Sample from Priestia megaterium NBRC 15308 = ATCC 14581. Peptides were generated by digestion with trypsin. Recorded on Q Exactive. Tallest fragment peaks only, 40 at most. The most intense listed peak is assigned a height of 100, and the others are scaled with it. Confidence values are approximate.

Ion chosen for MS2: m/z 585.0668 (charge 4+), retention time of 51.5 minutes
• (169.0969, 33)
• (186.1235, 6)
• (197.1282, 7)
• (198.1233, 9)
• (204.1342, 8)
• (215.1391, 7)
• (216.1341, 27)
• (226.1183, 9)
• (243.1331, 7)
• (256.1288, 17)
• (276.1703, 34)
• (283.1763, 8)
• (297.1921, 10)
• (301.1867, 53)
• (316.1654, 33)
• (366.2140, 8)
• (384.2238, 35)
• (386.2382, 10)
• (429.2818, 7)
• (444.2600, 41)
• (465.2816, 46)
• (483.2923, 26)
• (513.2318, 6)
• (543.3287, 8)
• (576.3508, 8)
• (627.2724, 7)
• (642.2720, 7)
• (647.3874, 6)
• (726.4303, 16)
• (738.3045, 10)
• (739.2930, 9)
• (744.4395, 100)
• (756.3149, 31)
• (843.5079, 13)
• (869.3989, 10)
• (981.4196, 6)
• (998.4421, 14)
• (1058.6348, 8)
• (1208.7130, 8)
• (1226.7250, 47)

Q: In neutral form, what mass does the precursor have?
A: The neutral mass is 2336.238 Da, from (m/z − 1.00728) × 4.

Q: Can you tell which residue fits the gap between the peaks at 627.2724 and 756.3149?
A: For a gap of 129.0425, the match is glutamate (E), with residue mass 129.0426.

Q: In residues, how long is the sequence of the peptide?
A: Residues: 22.

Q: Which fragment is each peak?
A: 744.4395 [y7]; 301.1867 [y3]; 1226.7250 [y12]; 444.2600 [PAFK internal]; 384.2238 [PASK internal]; 276.1703 [FK internal]; 169.0969 [PA internal]; 316.1654 [PAF internal]; 756.3149 [b7]; 216.1341 [SK internal]; 483.2923 [PASKV internal]; 256.1288 [PAS internal]; 998.4421 [b9]; 843.5079 [y8]; 869.3989 [b8]; 386.2382 [ASKV internal]; 738.3045 [b7-H2O]; 226.1183 [PQ internal]; 739.2930 [b7-NH3]; 198.1233 [PQ-CO internal]; 283.1763 [y3-H2O]; 1208.7130 [y12-H2O]; 1058.6348 [y10]; 204.1342 [y2]; 576.3508 [y5]; 627.2724 [b6]; 215.1391 [EI-CO internal]; 197.1282 [VP internal]; 429.2818 [y4]; 642.2720 [PQTGEE internal]; 243.1331 [EI internal]; 186.1235 [y2-H2O]; 981.4196 [b9-NH3]; 513.2318 [PQTGE internal]; 647.3874 [y6]

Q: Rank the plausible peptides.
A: NPQTGEEIEIPASKVPAFKPGK
Reliability: almost certain

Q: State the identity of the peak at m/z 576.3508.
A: The ion y5 accounts for m/z 576.3508: the last 5 residues (FKPGK), charge 1+.

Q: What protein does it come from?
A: DNA-binding protein HU 1 (hupA, A0A0B6AQ70), residues 62 to 83.

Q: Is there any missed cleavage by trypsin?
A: 1 (after K14).

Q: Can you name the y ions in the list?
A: y2, y3, y4, y5, y6, y7, y8, y10 and y12.